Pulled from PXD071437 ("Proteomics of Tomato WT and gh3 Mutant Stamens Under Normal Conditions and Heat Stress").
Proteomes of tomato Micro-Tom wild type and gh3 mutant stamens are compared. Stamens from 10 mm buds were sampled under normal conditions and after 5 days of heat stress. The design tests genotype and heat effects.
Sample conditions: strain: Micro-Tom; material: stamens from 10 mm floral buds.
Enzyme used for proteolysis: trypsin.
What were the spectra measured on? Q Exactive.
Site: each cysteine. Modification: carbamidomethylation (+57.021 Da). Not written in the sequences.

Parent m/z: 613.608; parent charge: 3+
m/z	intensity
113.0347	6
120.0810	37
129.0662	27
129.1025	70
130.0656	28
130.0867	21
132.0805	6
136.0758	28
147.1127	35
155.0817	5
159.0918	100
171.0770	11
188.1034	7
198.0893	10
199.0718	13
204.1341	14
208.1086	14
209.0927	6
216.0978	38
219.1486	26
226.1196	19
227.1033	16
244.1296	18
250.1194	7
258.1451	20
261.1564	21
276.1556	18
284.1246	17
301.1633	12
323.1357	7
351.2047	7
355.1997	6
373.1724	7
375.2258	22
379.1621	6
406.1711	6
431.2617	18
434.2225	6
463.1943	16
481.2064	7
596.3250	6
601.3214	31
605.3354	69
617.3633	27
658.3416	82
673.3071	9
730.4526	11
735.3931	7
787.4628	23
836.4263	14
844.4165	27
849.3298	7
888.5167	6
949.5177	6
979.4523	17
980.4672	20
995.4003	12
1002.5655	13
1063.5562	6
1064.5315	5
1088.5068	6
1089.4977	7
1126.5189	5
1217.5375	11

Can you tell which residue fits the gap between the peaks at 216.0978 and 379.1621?
gap=163.0643; residue=tyrosine (Y); residue mass=163.0633

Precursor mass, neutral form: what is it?
1837.802 Da [(m/z − 1.00728) × 3].

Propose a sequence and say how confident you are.
1. TNYDKEDEWGPEVEK - 0.99

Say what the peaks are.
[(129.1025, "y1-H2O"), (130.0656, "y2-NH3^2"), (130.0867, "y1-NH3"), (136.0758, "imm Y"), (147.1127, "y1"), (155.0817, "GP internal"), (159.0918, "imm W"), (188.1034, "a2"), (198.0893, "b2-H2O"), (199.0718, "b2-NH3"), (209.0927, "PE-H2O internal"), (216.0978, "b2"), (227.1033, "PE internal"), (244.1296, "DK internal"), (258.1451, "y2-H2O"), (276.1556, "y2"), (284.1246, "GPE internal"), (301.1633, "y5^2"), (373.1724, "DKE internal"), (375.2258, "y3"), (379.1621, "b3"), (601.3214, "y5"), (658.3416, "y6"), (844.4165, "y7"), (849.3298, "b7-NH3"), (995.4003, "b8"), (1088.5068, "y9"), (1217.5375, "y10")]

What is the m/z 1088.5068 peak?
The ion y9 gives the peak at m/z 1088.5068; it corresponds to the last 9 residues (DEWGPEVEK), charge 1+.